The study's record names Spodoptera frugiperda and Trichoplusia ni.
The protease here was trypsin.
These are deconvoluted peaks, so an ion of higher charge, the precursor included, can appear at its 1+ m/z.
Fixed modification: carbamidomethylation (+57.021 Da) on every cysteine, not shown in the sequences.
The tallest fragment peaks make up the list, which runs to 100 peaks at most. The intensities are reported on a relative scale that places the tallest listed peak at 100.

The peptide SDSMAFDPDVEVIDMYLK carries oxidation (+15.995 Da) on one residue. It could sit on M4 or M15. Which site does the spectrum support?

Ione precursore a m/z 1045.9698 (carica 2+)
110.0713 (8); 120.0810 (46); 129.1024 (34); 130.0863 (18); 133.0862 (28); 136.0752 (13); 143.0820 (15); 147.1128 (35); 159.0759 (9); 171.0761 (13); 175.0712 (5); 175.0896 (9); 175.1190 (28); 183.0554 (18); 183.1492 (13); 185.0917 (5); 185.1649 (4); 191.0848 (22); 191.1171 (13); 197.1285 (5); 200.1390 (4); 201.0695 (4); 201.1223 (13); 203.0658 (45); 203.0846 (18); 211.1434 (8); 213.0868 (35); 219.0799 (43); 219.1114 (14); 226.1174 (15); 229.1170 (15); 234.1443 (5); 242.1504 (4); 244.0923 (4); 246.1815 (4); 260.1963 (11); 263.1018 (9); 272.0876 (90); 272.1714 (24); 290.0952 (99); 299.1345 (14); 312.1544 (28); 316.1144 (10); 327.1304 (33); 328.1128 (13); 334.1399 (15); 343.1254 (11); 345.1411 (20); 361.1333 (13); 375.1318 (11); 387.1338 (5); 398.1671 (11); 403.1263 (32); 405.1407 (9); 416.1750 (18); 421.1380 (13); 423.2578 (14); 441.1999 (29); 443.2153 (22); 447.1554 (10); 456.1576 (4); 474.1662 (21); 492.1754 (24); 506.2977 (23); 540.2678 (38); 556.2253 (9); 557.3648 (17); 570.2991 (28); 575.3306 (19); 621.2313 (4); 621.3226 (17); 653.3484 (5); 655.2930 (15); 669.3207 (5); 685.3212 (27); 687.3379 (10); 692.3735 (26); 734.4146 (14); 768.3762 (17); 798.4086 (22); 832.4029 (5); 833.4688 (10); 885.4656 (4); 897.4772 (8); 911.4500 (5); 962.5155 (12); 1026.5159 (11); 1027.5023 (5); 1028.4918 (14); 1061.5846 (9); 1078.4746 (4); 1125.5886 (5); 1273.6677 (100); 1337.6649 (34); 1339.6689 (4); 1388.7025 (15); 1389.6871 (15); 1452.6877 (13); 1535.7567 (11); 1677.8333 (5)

y4 at 570.2991, y5 at 685.3212 and y11 at 1337.6649 will fit M15 but will not fit M4. SDSMAFDPDVEVIDM(ox)YLK, with M15 as the site.

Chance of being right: 99%
Annotation: y1 at 147.1128 | y2 at 260.1963 | y3 at 423.2578 | y4 at 570.2991 | y5 at 685.3212 | y6 at 798.4086 | y7 at 897.4772 | y8 at 1026.5159 | y9 at 1125.5886 | y11 at 1337.6649 | y12 at 1452.6877 | b2 at 203.0658 | b3 at 290.0952 | b4 at 421.1380 | b5 at 492.1754 | y1-H2O at 129.1024 | y1-NH3 at 130.0863 | y4-CH4SO at 506.2977 | y5-CH4SO at 621.3226 | y8-CH4SO at 962.5155 | y9-CH4SO at 1061.5846 | y11-CH4SO at 1273.6677 | y13-CH4SO at 1535.7567 | b3-H2O at 272.0876 | b4-H2O at 403.1263 | b5-H2O at 474.1662 | b6-H2O at 621.2313 | a2 at 175.0712 | internal PDV at 312.1544 | internal DPD at 328.1128 | internal AFD at 334.1399 | internal DSMA at 405.1407 | internal PDVE at 441.1999 | internal DVEV at 443.2153 | internal PDVEV at 540.2678 | internal PDVEVI at 653.3484 | immonium F at 120.0810 | immonium Y at 136.0752